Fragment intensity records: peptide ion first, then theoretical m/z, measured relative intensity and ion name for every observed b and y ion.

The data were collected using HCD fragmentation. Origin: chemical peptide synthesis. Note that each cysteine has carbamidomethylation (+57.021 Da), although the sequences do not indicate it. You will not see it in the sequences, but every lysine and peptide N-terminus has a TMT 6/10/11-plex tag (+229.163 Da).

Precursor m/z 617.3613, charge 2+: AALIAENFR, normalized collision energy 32
peak(598.413, 100.00) [b4]
peak(485.328, 85.99) [b3]
peak(798.492, 77.00) [b6]
peak(669.450, 72.02) [b5]
peak(436.230, 64.99) [y3]
peak(175.119, 64.01) [y1]
peak(933.515, 64.01) [y8]
peak(301.207, 60.01) [b1]
peak(372.244, 56.01) [b2]
peak(912.535, 49.00) [b7]
peak(749.394, 39.99) [y6]
peak(862.478, 36.01) [y7]
peak(636.310, 34.01) [y5]
peak(1059.604, 20.00) [b8]
peak(322.187, 13.00) [y2]
peak(565.273, 9.00) [y4]

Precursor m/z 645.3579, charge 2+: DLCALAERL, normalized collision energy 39
peak(689.349, 100.00) [b4]
peak(345.197, 83.01) [b1]
peak(618.312, 52.00) [b3]
peak(802.433, 48.00) [b5]
peak(945.519, 48.00) [y8]
peak(288.203, 42.99) [y2]
peak(832.435, 37.99) [y7]
peak(873.470, 33.01) [b6]
peak(458.281, 24.00) [b2]
peak(579.811, 23.00) [b8(2+)]
peak(1002.513, 18.01) [b7]
peak(488.283, 12.00) [y4]
peak(672.404, 12.00) [y6]
peak(601.367, 8.00) [y5]
peak(132.102, 7.00) [y1]
peak(417.246, 3.00) [y3]

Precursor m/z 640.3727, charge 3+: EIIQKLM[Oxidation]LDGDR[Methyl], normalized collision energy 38
peak(361.183, 100.00) [y3]
peak(189.135, 75.00) [y1]
peak(359.213, 27.00) [b1]
peak(535.852, 26.00) [b5(2+)]
peak(592.394, 25.00) [b6(2+)]
peak(476.210, 22.00) [y4]
peak(472.297, 17.00) [b2]
peak(585.381, 11.00) [b3]
peak(779.968, 10.00) [b9(2+)]
peak(589.294, 9.00) [y5]
peak(665.912, 8.00) [b7(2+)]
peak(713.440, 8.00) [b4]
peak(780.953, 4.00) [y11(2+)]
peak(865.992, 4.00) [b11(2+)]
peak(304.162, 3.00) [y2]
peak(722.454, 3.00) [b8(2+)]
peak(724.411, 2.00) [y10(2+)]
peak(603.839, 1.00) [y8(2+)]
peak(667.869, 1.00) [y9(2+)]
peak(808.478, 1.00) [b10(2+)]

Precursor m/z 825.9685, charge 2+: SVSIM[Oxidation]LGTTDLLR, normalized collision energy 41
peak(401.287, 100.00) [y3]
peak(175.119, 89.99) [y1]
peak(317.202, 77.98) [b1]
peak(503.303, 74.02) [b3]
peak(616.387, 47.00) [b4]
peak(416.271, 45.00) [b2]
peak(617.362, 20.00) [y5]
peak(516.314, 17.00) [y4]
peak(888.515, 16.00) [y8]
peak(775.431, 15.00) [y7]
peak(288.203, 12.00) [y2]
peak(763.422, 11.00) [b5]
peak(718.409, 4.00) [y6]
peak(876.506, 2.00) [b6]
peak(933.528, 2.00) [b7]
peak(1250.650, 1.00) [b10]

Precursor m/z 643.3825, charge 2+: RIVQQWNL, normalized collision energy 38
peak(427.774, 100.00) [b5(2+)]
peak(577.835, 93.99) [b7(2+)]
peak(854.541, 60.01) [b5]
peak(520.814, 54.00) [b6(2+)]
peak(726.482, 28.00) [b4]
peak(363.745, 25.00) [b4(2+)]
peak(246.145, 18.99) [y2]
peak(386.271, 17.00) [b1]
peak(598.424, 17.00) [b3]
peak(1040.620, 12.00) [b6]
peak(1154.663, 7.00) [b7]
peak(499.355, 6.00) [b2]
peak(132.102, 4.00) [y1]
peak(432.224, 4.00) [y3]